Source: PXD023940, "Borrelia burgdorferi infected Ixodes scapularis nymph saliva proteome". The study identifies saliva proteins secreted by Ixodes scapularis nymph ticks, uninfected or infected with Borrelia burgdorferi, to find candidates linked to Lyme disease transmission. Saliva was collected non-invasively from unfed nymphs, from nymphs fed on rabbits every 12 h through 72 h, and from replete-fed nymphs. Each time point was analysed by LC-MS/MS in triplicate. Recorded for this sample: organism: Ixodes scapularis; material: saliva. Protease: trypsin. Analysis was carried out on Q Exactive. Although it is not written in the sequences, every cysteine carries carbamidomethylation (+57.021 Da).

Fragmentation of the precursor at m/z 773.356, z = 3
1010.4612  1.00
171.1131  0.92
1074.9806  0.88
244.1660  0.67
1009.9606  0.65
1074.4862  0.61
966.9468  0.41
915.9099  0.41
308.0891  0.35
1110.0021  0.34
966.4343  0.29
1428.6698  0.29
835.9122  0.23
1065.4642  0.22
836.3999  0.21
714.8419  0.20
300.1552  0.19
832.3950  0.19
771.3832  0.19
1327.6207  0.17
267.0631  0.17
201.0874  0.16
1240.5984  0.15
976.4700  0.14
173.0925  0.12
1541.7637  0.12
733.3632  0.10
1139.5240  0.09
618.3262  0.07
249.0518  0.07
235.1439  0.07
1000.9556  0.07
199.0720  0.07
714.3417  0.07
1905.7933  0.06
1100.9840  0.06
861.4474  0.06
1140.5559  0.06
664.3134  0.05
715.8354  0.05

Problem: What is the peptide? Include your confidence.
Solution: VAESTCELTSTYN(deam)KDTCLPK 99%

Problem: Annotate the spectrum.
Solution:
| m/z | ion |
|---|---|
| 171.1131 | b2 |
| 173.0925 | AE-28 internal |
| 201.0874 | AE internal |
| 244.1660 | y2 |
| 300.1552 | b3 |
| 618.3262 | y5 |
| 664.3134 | y11^2 |
| 714.8419 | y12^2 |
| 733.3632 | y6 |
| 771.3832 | y13^2 |
| 835.9122 | y14^2 |
| 861.4474 | y7 |
| 915.9099 | y15^2 |
| 966.4343 | y16^2 |
| 976.4700 | y8 |
| 1000.9556 | y17-18^2 |
| 1009.9606 | y17^2 |
| 1010.4612 | y17^2 13C |
| 1065.4642 | y18-18^2 |
| 1074.4862 | y18^2 |
| 1074.9806 | y18^2 13C |
| 1100.9840 | y19-18^2 |
| 1110.0021 | y19^2 |
| 1139.5240 | y9 |
| 1240.5984 | y10 |
| 1327.6207 | y11 |
| 1428.6698 | y12 |
| 1541.7637 | y13 |

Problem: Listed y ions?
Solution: y2, y5, y6, y7, y8, y9, y10, y11, y12, y13, y14, y15, y16, y17, y18 and y19.

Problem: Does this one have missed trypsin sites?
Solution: 1 found, after K14.

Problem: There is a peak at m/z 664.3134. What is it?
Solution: That peak, m/z 664.3134, is y11^2: the last 11 residues (STYNKDTCLPK), charge 2+.